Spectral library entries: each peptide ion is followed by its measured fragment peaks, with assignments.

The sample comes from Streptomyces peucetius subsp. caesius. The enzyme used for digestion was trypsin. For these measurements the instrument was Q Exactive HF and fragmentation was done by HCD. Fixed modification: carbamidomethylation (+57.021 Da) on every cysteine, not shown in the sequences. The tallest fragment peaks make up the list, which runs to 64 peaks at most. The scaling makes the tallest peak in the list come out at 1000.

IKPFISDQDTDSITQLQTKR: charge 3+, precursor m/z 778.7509
[169.134,233] / [173.128,67] <internal IS-CO> / [175.119,580] <y1> / [186.124,73] / [197.129,170]
[197.165,100] / [201.123,115] <internal IS> / [217.134,843] <internal PF-CO> / [230.113,98] <internal TQ> / [235.145,66] <b4-NH3 2+>
[242.187,199] <b2> / [245.129,1000] <internal PF> / [248.125,230] / [268.166,71] / [288.202,123]
[358.214,209] <internal PFI> / [374.172,224] / [397.208,116] / [401.218,71] / [404.262,183] <y3>
[437.760,74] <y7 2+> / [470.772,116] / [532.321,296] <y4> / [537.819,68] <y9 2+> / [560.273,151] <internal PFISD>
[644.392,141] / [645.404,325] <y5> / [664.378,103] / [698.363,77] / [702.330,124]
[702.829,137] / [703.355,68] / [757.395,78] / [758.889,98] <y13-NH3 2+> / [767.388,71] <y13 2+>
[767.898,75] / [770.389,74] / [771.406,125] / [773.467,236] <y6> / [803.358,87]
[825.409,76] / [868.427,311] <y15 2+> / [874.511,632] <y7> / [914.419,127] / [924.971,261] <y16 2+>
[928.549,156] / [929.553,219] / [987.614,95] / [998.506,125] <y17 2+> / [1019.451,85]
[1038.523,75] <y18-NH3 2+> / [1047.031,334] <y18 2+> / [1074.627,297] <y9> / [1106.465,66] / [1130.634,80]
[1189.659,128] <y10> / [1290.683,226] / [1385.712,106] / [1405.715,161] <y12> / [1516.761,78] <y13-NH3>
[1533.787,77] <y13> / [1599.762,83] / [1648.795,66] <y14> / [1735.831,147] <y15>
Reliability: firm, 99%